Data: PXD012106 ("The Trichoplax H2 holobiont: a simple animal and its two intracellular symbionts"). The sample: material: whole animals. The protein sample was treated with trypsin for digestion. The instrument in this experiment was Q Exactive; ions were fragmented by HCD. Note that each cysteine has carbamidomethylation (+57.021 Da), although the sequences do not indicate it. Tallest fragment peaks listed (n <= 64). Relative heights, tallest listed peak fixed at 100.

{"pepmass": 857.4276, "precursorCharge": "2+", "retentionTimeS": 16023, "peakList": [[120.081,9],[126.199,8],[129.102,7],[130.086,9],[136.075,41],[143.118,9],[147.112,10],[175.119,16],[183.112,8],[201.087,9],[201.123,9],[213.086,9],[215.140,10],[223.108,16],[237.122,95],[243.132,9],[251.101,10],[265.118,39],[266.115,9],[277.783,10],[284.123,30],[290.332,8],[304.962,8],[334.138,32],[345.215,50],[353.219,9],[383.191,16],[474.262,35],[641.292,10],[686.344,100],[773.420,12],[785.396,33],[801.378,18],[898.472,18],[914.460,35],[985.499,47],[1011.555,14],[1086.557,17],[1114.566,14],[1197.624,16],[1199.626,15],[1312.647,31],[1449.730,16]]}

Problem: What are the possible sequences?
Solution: TYSYLTPDLWEPTK
How sure: 90%

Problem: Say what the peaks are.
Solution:
ion	m/z
y(1)-18	129.102
y(1)-17	130.086
immonium Y	136.075
y(1)	147.112
PD internal	213.086
LT internal	215.140
YS-28 internal	223.108
a(2)	237.122
YS internal	251.101
b(2)	265.118
b(3)-18	334.138
y(3)	345.215
y(4)	474.262
PDLWE internal	641.292
y(6)	773.420
y(8)	985.499
y(9)	1086.557
y(10)	1199.626
y(12)	1449.730

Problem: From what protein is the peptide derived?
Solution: Small ribosomal subunit protein uS5 (TRIADDRAFT_37229, B3RPU7, Trichoplax adhaerens), residues 236 to 249.